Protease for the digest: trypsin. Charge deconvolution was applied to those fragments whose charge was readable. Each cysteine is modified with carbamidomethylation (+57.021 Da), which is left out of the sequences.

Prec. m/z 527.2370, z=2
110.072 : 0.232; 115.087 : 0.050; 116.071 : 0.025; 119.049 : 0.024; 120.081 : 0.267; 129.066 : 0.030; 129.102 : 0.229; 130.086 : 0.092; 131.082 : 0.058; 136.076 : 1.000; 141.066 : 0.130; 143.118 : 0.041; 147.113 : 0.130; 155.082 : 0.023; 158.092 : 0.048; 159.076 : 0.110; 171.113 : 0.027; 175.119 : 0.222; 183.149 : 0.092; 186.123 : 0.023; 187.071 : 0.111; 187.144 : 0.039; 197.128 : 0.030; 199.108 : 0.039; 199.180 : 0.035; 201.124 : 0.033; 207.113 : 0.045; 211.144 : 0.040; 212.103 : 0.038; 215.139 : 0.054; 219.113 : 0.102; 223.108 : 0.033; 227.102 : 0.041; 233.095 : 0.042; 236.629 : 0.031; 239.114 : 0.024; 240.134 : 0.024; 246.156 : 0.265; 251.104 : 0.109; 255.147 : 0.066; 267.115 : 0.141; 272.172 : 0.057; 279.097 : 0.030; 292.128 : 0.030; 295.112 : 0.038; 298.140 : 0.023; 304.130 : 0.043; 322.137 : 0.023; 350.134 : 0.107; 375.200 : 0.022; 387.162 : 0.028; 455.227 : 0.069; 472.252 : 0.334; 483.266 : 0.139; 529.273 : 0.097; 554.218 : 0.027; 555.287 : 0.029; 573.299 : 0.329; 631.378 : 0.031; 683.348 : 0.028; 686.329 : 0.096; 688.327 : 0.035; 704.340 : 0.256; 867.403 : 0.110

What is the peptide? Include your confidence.
ADYMTPEAR [confident, 99%]

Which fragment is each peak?
y1 (175.12); y2 (246.16); y3 (375.20); y4 (472.25); y4^2+ (236.63); y5 (573.30); y6 (704.34); y7 (867.40); b2 (187.07); b3 (350.13); y1-NH3 (158.09); y4-NH3 (455.23); y5-H2O (555.29); y6-H2O (686.33); a2 (159.08); a3 (322.14); internal TP-CO (171.11); internal TP (199.11); internal PE (227.10); internal MT (233.10); internal DY-CO (251.10); internal YM-CO (267.12); internal DY (279.10); internal YM (295.11); internal PEA (298.14); immonium Y (136.08)

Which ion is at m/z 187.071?
m/z 187.071 is identified as b2, representing the first 2 residues (AD), charge 1+.

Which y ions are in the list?
y1, y2, y3, y4, y5, y6 and y7.